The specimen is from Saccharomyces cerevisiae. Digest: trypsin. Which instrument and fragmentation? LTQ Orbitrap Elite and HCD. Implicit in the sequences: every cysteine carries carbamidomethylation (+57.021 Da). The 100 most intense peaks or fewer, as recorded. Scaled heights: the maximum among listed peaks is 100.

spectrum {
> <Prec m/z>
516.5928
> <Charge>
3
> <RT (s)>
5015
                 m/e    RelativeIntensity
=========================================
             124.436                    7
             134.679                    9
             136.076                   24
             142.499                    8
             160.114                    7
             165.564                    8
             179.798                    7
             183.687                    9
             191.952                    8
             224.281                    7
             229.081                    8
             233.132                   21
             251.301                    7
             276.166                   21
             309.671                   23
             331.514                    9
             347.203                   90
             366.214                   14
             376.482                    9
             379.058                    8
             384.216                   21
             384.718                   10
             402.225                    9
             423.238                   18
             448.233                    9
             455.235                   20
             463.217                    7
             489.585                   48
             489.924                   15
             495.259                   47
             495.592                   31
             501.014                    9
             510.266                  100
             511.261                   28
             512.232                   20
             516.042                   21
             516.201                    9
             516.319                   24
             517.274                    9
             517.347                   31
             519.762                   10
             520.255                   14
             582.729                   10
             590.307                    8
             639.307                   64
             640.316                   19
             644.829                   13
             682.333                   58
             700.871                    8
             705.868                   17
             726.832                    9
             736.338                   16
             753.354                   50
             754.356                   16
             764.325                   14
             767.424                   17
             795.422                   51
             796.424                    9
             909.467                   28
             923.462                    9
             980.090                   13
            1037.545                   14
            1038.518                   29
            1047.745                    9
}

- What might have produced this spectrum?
  M(ox)LNHLGLNEYATR
Chance of being right: 99%

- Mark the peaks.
  y2+ (276.166), y3+ (347.203), y4+ (510.266), y5+ (639.307), y6+ (753.354), y8+ (923.462), y12++ (700.871), b4+ (512.232), b6+ (682.333), b7+ (795.422), b8+ (909.467), b8++ (455.235), b9+ (1038.518), b9++ (519.762), y6-NH3+ (736.338), b4-CH4SO+ (448.233), a2+ (233.132), a7+ (767.424), prec-CH4SO+++ (495.259), imm. Y (136.076), prec-CH4SO+++ isotope (495.592), y5+ isotope (640.316), y6+ isotope (754.356), b7+ isotope (796.424)

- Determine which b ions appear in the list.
  b4, b6, b7, b8 and b9.

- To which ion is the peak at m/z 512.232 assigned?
  The peak at m/z 512.232 is the ion b4+, which here means the first 4 residues (MLNH), charge 1+.